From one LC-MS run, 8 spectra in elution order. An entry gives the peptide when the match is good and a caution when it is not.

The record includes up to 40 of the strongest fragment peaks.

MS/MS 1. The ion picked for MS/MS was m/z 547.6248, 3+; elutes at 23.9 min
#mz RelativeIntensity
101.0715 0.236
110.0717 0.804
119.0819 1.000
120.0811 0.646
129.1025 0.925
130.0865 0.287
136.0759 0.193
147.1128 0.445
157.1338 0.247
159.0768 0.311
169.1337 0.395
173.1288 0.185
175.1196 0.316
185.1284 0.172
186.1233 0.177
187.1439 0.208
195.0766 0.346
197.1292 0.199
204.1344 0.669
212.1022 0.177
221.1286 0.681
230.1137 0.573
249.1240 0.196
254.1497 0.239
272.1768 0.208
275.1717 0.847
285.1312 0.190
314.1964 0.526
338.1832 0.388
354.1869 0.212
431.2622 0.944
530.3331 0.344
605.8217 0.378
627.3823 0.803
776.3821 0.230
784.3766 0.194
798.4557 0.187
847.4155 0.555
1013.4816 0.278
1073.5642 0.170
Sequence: TQTVHFQGNPVGVAGK via the M+1 peak (99%)
Annotated peaks: 147.1128 = y1, 204.1344 = y2, 275.1717 = y3, 431.2622 = y5, 530.3331 = y6, 627.3823 = y7, 314.1964 = y7++, 798.4557 = y9, 605.8217 = y12++, 230.1137 = b2, 1013.4816 = b9, 129.1025 = y1-H2O, 130.0865 = y1-NH3, 186.1233 = y2-H2O, 212.1022 = b2-H2O, 169.1337 = internal PV-CO, 197.1292 = internal PV, 254.1497 = internal PVG, 338.1832 = internal TVH, 101.0715 = imm(Q), 110.0717 = imm(H), 120.0811 = imm(F)

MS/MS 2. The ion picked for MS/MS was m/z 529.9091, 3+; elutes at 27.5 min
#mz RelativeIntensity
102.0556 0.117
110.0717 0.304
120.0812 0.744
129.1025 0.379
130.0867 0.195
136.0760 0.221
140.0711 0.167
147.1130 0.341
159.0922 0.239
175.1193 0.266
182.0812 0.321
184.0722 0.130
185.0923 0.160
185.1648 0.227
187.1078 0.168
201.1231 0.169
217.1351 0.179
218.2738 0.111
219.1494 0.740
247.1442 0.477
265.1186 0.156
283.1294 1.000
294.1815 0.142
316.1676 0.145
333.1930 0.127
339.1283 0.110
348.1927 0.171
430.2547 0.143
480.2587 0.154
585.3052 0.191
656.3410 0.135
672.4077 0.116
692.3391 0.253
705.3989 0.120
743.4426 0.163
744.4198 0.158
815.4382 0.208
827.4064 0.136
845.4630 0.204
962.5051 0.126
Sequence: NN(deam)AGGHANHSFFWK (30%); alternatively N(deam)NAGGHANHSFFWK (20%); alternatively NNAGGHAN(deam)HSFFWK (5%)
Annotated peaks for the first candidate: 147.1130 = y1, 333.1930 = y2, 480.2587 = y3, 129.1025 = y1-H2O, 130.0867 = y1-NH3, 316.1676 = y2-NH3, 110.0717 = imm(H), 120.0812 = imm(F), 159.0922 = imm(W)

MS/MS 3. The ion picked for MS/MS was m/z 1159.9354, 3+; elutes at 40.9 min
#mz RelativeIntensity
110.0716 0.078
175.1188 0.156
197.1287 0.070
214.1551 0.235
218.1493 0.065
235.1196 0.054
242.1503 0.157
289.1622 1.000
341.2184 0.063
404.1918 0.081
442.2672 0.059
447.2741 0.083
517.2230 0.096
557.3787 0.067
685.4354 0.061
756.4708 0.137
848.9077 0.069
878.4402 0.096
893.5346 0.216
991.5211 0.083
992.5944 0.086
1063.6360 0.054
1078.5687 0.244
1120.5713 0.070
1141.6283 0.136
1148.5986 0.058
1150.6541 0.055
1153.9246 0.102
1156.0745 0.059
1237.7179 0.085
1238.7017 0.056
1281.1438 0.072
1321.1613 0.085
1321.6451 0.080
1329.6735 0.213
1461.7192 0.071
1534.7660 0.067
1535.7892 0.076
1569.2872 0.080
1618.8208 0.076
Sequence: QIVTLTYPHIGNVGTNASDEESSAVHAQGLVIR via the M+1 peak (99%)
Annotated peaks: 175.1188 = y1, 557.3787 = y5, 685.4354 = y6, 756.4708 = y7, 893.5346 = y8, 447.2741 = y8++, 992.5944 = y9, 1063.6360 = y10, 1150.6541 = y11, 1237.7179 = y12, 1156.0745 = y23++, 1281.1438 = y25++, 1329.6735 = y26++, 1461.7192 = y28++, 242.1503 = b2, 341.2184 = b3, 442.2672 = b4, 991.5211 = b19++, 1321.1613 = y26-NH3++, 214.1551 = a2, 1153.9246 = parent-NH3+++, 235.1196 = internal PH, 110.0716 = imm(H)

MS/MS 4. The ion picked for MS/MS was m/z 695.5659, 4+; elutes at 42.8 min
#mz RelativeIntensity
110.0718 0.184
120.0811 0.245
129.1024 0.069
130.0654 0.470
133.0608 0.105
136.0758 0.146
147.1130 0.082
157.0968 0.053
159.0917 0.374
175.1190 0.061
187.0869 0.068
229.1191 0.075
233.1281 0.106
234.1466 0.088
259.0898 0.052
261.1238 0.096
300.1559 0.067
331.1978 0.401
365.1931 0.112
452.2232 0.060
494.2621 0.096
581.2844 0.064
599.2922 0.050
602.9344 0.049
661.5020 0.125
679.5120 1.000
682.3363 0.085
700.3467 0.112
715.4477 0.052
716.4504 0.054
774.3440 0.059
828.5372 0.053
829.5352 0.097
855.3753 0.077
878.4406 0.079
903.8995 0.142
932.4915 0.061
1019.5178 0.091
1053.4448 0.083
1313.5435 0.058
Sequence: NLHSFTWSPYLNHEWDEEYPSK (99%)
Annotated peaks: 147.1130 = y1, 234.1466 = y2, 331.1978 = y3, 494.2621 = y4, 1053.4448 = y8, 855.3753 = y13++, 903.8995 = y14++, 602.9344 = y14+++, 365.1931 = b3, 452.2232 = b4, 599.2922 = b5, 300.1559 = b5++, 700.3467 = b6, 129.1024 = y1-H2O, 157.0968 = y3-H2O++, 581.2844 = b5-H2O, 682.3363 = b6-H2O, 233.1281 = internal PY-CO, 261.1238 = internal PY, 110.0718 = imm(H), 120.0811 = imm(F), 136.0758 = imm(Y), 159.0917 = imm(W)

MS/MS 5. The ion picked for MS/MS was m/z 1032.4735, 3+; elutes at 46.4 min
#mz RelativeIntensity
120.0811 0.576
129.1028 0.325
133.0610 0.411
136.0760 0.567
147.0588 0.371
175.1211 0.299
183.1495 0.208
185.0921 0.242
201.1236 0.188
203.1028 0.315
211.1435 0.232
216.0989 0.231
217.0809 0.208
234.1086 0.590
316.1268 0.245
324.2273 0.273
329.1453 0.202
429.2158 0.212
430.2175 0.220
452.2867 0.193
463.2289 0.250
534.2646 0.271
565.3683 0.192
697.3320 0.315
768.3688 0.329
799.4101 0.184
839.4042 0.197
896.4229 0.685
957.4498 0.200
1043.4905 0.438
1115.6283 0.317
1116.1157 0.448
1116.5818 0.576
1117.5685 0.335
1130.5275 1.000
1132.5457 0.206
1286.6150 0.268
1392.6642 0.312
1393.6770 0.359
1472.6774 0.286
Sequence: KQN(deam)GDGWGISSTYDIGEGVSFGAAYASSNR (85%)
Annotated peaks: 175.1211 = y1, 463.2289 = y4, 534.2646 = y5, 697.3320 = y6, 768.3688 = y7, 839.4042 = y8, 896.4229 = y9, 1043.4905 = y10, 1130.5275 = y11, 1286.6150 = y13, 1472.6774 = y15, 429.2158 = b4, 957.4498 = b9, 120.0811 = b2-H2O++, 201.1236 = internal IS, 136.0760 = imm(Y)

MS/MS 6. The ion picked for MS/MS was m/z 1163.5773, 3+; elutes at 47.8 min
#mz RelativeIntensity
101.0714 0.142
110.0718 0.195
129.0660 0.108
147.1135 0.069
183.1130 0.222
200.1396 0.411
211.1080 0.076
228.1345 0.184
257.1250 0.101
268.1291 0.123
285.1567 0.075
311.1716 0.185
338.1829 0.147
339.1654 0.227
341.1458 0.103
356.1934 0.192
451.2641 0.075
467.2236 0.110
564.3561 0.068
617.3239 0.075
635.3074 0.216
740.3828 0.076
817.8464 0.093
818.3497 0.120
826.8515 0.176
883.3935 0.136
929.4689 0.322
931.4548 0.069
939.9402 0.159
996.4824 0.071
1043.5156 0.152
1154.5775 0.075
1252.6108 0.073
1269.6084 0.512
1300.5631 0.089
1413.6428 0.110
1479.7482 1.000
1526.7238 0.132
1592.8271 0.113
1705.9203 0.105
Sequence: QVGAQNGSDTEMNISHILIPLPENPSQQQVDK via the M+1 peak (50%); alternatively QVGAQN(deam)GSDTEMNISHILIPLPENPSQQQVDK (25%); alternatively QVGAQNGSDTEMN(deam)ISHILIPLPENPSQQQVDK (5%)
Annotated peaks for the first candidate: 147.1135 = y1, 617.3239 = y5, 929.4689 = y8, 1043.5156 = y9, 1269.6084 = y11, 635.3074 = y11++, 1479.7482 = y13, 740.3828 = y13++, 1592.8271 = y14, 1705.9203 = y15, 228.1345 = b2, 285.1567 = b3, 356.1934 = b4, 211.1080 = b2-NH3, 268.1291 = b3-NH3, 338.1829 = b4-H2O, 339.1654 = b4-NH3, 467.2236 = b5-NH3, 826.8515 = b16-NH3++, 883.3935 = b17-NH3++, 939.9402 = b18-NH3++, 996.4824 = b19-NH3++, 101.0714 = a1, 200.1396 = a2, 129.0660 = internal GA, 257.1250 = internal QQ, 341.1458 = internal PEN, 451.2641 = internal ISHI, 110.0718 = imm(H)

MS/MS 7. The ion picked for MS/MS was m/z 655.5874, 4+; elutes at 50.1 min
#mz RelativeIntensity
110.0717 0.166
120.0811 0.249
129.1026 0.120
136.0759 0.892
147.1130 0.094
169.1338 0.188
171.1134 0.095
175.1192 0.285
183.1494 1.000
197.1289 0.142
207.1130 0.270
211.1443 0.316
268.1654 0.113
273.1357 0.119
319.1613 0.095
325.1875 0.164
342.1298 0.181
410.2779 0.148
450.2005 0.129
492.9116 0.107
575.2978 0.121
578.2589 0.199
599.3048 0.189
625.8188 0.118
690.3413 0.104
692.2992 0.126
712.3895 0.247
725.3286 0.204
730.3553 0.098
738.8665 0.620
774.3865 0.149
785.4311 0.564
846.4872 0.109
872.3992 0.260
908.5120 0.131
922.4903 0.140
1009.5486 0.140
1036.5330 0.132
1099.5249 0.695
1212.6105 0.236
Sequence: LGAELDLPVYAPEDVNHPLWVDR via the M+1 peak (99%)
Annotated peaks: 175.1192 = y1, 575.2978 = y4, 785.4311 = y6, 922.4903 = y7, 1036.5330 = y8, 625.8188 = y10++, 690.3413 = y11++, 738.8665 = y12++, 492.9116 = y12+++, 774.3865 = y13++, 171.1134 = b2, 599.3048 = b6, 712.3895 = b7, 908.5120 = b9, 730.3553 = y12-NH3++, 169.1338 = internal PV-CO, 183.1494 = internal LP-CO, 197.1289 = internal PV, 211.1443 = internal LP, 342.1298 = internal PED, 692.2992 = internal PEDVNH, 110.0717 = imm(H), 136.0759 = imm(Y)

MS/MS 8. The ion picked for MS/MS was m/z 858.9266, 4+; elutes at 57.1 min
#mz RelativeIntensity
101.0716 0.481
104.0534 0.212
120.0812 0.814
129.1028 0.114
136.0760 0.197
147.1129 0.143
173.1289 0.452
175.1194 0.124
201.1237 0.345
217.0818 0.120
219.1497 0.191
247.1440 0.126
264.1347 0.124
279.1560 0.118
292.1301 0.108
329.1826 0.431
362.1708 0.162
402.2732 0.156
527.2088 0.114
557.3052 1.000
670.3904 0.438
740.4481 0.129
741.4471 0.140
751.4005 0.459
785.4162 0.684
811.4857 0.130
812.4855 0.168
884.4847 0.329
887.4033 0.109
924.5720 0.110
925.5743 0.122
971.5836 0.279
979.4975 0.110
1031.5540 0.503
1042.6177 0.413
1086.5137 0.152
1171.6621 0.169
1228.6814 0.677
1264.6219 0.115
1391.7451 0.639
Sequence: SEGN(deam)GVYTVGITEHAQELLGDMVFVDLPEVGR (90%)
Annotated peaks: 175.1194 = y1, 557.3052 = y5, 279.1560 = y5++, 670.3904 = y6, 785.4162 = y7, 884.4847 = y8, 1031.5540 = y9, 217.0818 = b2, 887.4033 = b17++, 1086.5137 = b21++, 527.2088 = b6-H2O, 173.1289 = internal TV-CO, 201.1237 = internal TV, 219.1497 = internal VF-CO, 247.1440 = internal VF, 362.1708 = internal FVD, 101.0716 = imm(Q), 104.0534 = imm(M), 120.0812 = imm(F), 136.0760 = imm(Y)

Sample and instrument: The enzyme used for digestion was trypsin. The data come from Q Exactive.